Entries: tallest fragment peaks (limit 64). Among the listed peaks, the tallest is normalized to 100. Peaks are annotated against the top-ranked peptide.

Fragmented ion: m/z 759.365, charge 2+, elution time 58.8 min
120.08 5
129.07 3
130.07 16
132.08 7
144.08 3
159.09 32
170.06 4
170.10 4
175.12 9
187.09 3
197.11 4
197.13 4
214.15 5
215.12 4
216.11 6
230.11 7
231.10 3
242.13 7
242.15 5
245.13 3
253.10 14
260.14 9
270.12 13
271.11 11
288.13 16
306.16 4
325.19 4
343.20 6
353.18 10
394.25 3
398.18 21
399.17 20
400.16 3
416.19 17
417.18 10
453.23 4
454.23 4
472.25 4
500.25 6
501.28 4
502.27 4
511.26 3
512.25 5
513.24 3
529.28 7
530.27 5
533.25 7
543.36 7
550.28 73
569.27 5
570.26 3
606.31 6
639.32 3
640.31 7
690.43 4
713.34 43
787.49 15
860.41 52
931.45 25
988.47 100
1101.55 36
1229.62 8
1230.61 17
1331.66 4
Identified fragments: y1 175.12, y2 306.16, y3 453.23, y4 550.28, y5 713.34, y6 860.41, y7 931.45, y8 988.47, y9 1101.55, y10 1229.62, b2 288.13, b3 416.19, b4 529.28, y4-NH3 533.25, b2-H2O 270.12, b3-H2O 398.18, b3-NH3 399.17, b4-H2O 511.26, b4-NH3 512.25, b5-NH3 569.27, b6-H2O 639.32, b6-NH3 640.31, a2 260.14, a4 501.28, int GA 129.07, int QL-CO 214.15, int TQ 230.11, int QL 242.15, int PF 245.13, int TQL-H2O 325.19, int TQL 343.20, F immonium 120.08, W immonium 159.09
Peptide call: WTQLGAFYPFMR at M+1 (prob. 90%)
Modified residues: none | Formula: C74H101N17O16S | Theoretical neutral mass: 1515.7333 Da | Share of listed intensity explained: 74% | Bond coverage: 10 of 11 | Protein: Lysosomal alpha-glucosidase (GAA, P10253) | Residues: 661-672 | Residues the ladder does not order: W1-T2

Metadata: Source organism: Homo sapiens. Digest: trypsin. Fragmentation method: HCD.